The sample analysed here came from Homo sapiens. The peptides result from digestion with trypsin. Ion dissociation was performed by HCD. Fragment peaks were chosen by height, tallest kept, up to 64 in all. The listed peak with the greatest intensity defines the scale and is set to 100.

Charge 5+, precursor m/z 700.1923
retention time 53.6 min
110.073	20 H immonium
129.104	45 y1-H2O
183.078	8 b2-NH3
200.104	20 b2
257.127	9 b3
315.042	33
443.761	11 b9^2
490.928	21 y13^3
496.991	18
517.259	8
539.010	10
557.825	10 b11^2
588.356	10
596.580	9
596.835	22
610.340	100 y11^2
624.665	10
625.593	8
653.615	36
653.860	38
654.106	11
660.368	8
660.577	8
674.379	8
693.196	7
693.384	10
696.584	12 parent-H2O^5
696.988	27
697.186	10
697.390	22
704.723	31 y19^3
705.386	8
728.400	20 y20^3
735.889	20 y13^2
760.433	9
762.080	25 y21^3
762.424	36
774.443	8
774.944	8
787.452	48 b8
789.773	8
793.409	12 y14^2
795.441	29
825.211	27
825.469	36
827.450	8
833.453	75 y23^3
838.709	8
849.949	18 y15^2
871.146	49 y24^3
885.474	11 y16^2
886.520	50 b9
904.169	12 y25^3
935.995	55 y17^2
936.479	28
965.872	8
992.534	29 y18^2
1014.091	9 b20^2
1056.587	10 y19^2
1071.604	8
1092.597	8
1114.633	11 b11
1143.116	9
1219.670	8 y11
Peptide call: AQGFKAALVIDVTAKLTAIDNHPMNRVLGFGTK
Reliability: 0.99
Next best: none
Elemental formula: C157H258N44O44S; Calculated monoisotopic mass: 3495.9024 Da; Precursor error: +6.5 ppm; Matched intensity: 57%; Bonds covered: 16 of 32; Protein match: Apoptosis facilitator Bcl-2-like protein 14 (BCL2L14, Q9BZR8); Protein positions: 267-299; Species: Homo sapiens; Precursor neutral mass: 3495.925 Da; Order not fixed by the main ion series: A1-Q2, F4-L8, N21-H22, P23-K33